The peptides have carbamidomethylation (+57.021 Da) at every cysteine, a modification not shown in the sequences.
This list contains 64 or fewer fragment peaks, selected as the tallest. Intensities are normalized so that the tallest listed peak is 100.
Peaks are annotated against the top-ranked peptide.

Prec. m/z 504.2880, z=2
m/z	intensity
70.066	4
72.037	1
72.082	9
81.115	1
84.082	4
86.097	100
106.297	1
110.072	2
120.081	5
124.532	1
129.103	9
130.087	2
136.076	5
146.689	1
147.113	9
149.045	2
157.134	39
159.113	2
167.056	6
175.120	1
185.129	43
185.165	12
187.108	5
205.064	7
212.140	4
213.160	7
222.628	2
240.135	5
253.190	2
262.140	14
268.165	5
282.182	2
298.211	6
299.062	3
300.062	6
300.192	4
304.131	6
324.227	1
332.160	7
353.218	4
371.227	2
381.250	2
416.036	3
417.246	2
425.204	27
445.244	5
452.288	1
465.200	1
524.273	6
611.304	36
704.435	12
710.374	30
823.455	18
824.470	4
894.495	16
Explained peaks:
* 175.120 = y1+
* 710.374 = y5+
* 823.455 = y6+
* 894.495 = y7+
* 185.129 = b2+
* 298.211 = b3+
* 157.134 = a2+
* 84.082 = immonium K-NH3
* 86.097 = immonium L/I
* 120.081 = immonium F
First choice: LAIFMEKR
Reliability: possible
Observed mass: 1006.561 Da

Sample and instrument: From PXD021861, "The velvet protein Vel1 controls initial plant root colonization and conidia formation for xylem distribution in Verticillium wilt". The sample analysed here came from Verticillium dahliae JR2. Experimental condition: strain: JR2; material: mycelium; medium: potato dextrose medium; time: 72 h growth; extract: GFP-Trap affinity pull-down. Enzyme: trypsin. MS/MS acquired on Q Exactive HF. Where isotope peaks gave a fragment's charge, it was converted to its singly charged m/z.